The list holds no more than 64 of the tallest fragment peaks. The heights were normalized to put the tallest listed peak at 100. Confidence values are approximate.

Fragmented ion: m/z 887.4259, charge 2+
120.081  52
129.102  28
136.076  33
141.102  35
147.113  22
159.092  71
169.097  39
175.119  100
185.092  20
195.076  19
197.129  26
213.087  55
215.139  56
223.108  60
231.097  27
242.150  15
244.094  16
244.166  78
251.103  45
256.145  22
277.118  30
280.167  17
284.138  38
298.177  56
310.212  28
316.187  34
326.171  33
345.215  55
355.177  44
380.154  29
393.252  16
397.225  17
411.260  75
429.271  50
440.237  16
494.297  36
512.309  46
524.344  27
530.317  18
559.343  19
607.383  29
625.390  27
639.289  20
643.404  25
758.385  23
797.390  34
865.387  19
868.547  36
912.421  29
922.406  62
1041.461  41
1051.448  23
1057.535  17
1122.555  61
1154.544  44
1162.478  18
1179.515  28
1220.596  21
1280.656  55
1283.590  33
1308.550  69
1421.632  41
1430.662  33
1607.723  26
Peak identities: y1 = 175.119 | y3 = 440.237 | y6 = 797.390 | y7 = 912.421 | y8 = 1041.461 | y9 = 1154.544 | y10 = 1283.590 | y11 = 1430.662 | b2 = 231.097 | b2-18 = 213.087 | b3-18 = 326.171 | a3 = 316.187 | imm(F) = 120.081
First choice: ETIFELEDEVEQHR (prob. 90%)
Modifications: none; Molecular formula: C76H116N20O29; Intensity explained: 23%; Species: Homo sapiens; Neutral mass: 1772.837 Da; Order not shown by the fragments: E1-T2, E9-E11, Q12-H13

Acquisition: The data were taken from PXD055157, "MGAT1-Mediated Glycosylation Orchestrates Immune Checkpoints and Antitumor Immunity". The sample comes from Homo sapiens. Sample details: strain: MDA-MB-468; material: cell lysate; extract: anti-Flag immunopurification, on-bead digest. Protease used: trypsin. Recorded with HCD fragmentation (instrument: Q Exactive Plus).